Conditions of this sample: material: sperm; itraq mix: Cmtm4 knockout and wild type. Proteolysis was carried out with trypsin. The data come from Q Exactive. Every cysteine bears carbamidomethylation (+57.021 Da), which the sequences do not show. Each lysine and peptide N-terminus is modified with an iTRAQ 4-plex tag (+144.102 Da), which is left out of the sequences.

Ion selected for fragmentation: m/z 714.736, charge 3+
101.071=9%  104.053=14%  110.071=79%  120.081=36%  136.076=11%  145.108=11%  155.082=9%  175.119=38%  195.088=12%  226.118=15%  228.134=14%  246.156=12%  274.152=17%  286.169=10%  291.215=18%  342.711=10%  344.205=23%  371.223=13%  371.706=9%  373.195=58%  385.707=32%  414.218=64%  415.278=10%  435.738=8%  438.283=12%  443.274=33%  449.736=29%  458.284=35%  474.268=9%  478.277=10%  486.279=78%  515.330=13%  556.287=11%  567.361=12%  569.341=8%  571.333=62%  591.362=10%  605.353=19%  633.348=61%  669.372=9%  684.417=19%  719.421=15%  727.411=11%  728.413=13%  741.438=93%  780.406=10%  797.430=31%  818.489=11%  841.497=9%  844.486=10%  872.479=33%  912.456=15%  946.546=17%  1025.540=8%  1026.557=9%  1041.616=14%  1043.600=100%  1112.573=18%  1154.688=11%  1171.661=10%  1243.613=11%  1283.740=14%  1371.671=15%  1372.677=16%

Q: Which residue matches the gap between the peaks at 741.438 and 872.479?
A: They sit 131.041 apart, and that matches methionine (M) (residue mass 131.040).

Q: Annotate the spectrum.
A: 175.119 is y1, 478.277 is y4, 591.362 is y5, 719.421 is y6, 818.489 is y7, 946.546 is y9, 1043.600 is y10, 1171.661 is y11, 344.205 is b3, 443.274 is b4, 571.333 is b5, 684.417 is b6, 741.438 is b7, 872.479 is b8, 415.278 is a4, 844.486 is a8, 226.118 is int(PGA), 228.134 is int(GAV), 101.071 is imm Q, 104.053 is imm M, 120.081 is imm F, 145.108 is intact tag

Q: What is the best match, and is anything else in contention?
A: AGAVQLGMVQPGAVQLGVFR
Assignment confidence: almost certain

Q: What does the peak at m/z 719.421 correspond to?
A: m/z 719.421, ion y6, the last 6 residues (QLGVFR), charge 1+.

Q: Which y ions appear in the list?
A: y1, y4, y5, y6, y7, y9, y10 and y11.